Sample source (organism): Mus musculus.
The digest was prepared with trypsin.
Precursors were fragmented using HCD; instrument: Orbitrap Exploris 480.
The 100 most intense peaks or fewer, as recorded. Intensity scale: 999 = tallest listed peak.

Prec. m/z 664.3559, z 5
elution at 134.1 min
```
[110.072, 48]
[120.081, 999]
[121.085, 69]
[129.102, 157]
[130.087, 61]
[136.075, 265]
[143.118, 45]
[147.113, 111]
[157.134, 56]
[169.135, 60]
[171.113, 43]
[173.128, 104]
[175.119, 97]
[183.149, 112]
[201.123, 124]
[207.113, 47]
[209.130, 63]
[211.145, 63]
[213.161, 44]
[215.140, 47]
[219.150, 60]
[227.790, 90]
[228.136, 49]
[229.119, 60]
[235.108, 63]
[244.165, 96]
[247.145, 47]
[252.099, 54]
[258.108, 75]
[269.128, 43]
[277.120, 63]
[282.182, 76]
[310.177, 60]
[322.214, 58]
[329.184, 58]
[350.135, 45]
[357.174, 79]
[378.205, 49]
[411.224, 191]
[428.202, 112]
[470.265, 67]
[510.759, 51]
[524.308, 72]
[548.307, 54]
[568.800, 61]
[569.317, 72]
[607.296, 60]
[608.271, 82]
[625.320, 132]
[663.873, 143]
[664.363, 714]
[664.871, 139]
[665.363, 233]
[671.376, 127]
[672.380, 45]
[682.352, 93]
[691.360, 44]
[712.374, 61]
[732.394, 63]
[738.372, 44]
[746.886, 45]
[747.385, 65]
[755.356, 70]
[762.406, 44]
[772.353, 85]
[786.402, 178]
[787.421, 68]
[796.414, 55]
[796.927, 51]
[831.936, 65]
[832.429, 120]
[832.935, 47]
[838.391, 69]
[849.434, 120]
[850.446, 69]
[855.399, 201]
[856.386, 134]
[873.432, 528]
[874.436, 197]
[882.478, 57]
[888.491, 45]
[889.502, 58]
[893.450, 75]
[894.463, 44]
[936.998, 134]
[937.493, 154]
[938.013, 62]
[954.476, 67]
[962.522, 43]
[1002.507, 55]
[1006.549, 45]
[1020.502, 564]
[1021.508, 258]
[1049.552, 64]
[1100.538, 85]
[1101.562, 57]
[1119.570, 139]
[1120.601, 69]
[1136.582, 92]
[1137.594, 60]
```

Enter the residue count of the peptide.
It contains 31 residues.

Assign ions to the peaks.
175.12: y1; 691.36: y5; 762.41: y6; 849.43: y7; 962.52: y8; 1049.55: y9; 1136.58: y10; 568.80: y10++; 682.35: y12++; 746.89: y13++; 796.41: y14++; 831.94: y15++; 888.49: y16++; 937.00: y17++; 258.11: b3; 357.17: b4; 470.27: b5; 732.39: b7; 1119.57: y10-NH3; 738.37: y13-NH3++; 787.42: y14-H2O++; 329.18: a4; 282.18: internal PLA; 110.07: imm. H; 136.08: imm. Y; 747.39: y13++ 13C; 937.49: y17++ 13C; 1137.59: y10 13C

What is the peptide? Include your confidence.
1. AADVLVYLADDTVVPLAVENLSSISAHELHR - 99%

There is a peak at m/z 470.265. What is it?
m/z 470.265 corresponds to b5, i.e. the first 5 residues (AADVL), charge 1+.